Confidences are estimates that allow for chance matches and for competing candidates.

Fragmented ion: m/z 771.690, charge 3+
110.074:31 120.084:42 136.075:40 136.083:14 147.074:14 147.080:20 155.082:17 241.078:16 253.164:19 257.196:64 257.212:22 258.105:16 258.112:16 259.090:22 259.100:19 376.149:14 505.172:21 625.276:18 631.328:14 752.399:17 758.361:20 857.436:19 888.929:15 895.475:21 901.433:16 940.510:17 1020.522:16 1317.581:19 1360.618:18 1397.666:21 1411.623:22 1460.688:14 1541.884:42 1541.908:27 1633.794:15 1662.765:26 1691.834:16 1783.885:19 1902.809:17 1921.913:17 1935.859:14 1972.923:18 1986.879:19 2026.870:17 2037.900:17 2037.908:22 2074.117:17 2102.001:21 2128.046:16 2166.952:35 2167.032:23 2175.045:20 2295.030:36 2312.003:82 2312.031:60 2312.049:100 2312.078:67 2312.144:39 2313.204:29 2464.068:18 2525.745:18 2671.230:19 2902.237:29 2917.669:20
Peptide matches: {"GPSSDKALTFMKDHFLM(ox)DEQ": "favoured", "GPSSDKALTFM(ox)KDHFLMDEQ": "outside chance"}
Protein: Semaphorin-4A (SEMA4A, Q9H3S1)
Location: 382-401
Peak labels for the first candidate:
- 147.074: y1
- 155.082: b2
- 258.105: y2-H2O
- 259.090: y2-NH3
- 625.276: b7-H2O
- 758.361: b14^2+
- 857.436: b9
- 1360.618: b13-H2O
- 1662.765: b15
- 2037.908: b18
- 2166.952: b19

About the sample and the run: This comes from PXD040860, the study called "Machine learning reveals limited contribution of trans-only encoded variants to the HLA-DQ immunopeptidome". Sample from Homo sapiens. Sample conditions: run type: fraction series; strain: IHW09084; material: HLA-homozygous B lymphoblastoid cells; medium: RPMI with 15% fetal bovine serum and sodium pyruvate; extract: HLA-DQ-bound peptides (SPVL3 antibody affinity eluate); fraction: RP-HPLC fraction 24. No protease step here; the peptides were measured undigested. MS instrument: TripleTOF 5600.